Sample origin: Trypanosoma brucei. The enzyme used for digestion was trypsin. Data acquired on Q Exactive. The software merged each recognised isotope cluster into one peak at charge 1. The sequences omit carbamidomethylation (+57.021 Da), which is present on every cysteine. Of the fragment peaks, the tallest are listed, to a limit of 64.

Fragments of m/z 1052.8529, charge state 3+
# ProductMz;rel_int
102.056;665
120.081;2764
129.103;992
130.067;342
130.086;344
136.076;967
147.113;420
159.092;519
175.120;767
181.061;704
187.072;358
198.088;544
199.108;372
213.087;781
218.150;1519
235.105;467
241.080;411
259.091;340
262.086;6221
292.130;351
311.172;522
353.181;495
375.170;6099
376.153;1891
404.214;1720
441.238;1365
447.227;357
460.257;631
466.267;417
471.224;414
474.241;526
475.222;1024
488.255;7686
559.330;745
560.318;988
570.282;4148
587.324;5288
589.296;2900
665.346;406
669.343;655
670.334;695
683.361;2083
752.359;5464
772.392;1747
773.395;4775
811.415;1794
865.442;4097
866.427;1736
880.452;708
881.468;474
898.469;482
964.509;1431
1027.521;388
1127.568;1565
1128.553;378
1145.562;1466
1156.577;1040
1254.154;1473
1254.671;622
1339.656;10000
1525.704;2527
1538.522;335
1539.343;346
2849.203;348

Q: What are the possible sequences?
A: NM[+15.9949]LIVPTLEELQSFGEPDYVIYNAGEAK (prob. 99%)

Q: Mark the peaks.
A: immonium E (102.056); immonium F (120.081); y1-H2O+ (129.103); y1-NH3+ (130.086); immonium Y (136.076); y1+ (147.113); int. GE (187.072); b2-CH4SO+ (198.088); int. PT (199.108); int. PD (213.087); y2+ (218.150); int. EE-H2O (241.080); int. EE (259.091); b2+ (262.086); int. SFG (292.130); b3-CH4SO+ (311.172); b3+ (375.170); int. PDY (376.153); y4+ (404.214); int. PTLE (441.238); a4+ (460.257); b4-NH3+ (471.224); y9-NH3++ (474.241); int. PDYV (475.222); b4+ (488.255); a5+ (559.330); int. PTLEE (570.282); b5+ (587.324); y6+ (589.296); y12++ (670.334); int. PTLEEL (683.361); y7+ (752.359); y8+ (865.442); y9+ (964.509); y10+ (1127.568); y12+ (1339.656)

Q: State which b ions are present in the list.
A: b2, b3, b4 and b5.

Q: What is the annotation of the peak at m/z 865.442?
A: The peak at m/z 865.442 is assigned to y8+, which represents the last 8 residues (IYNAGEAK), charge 1+.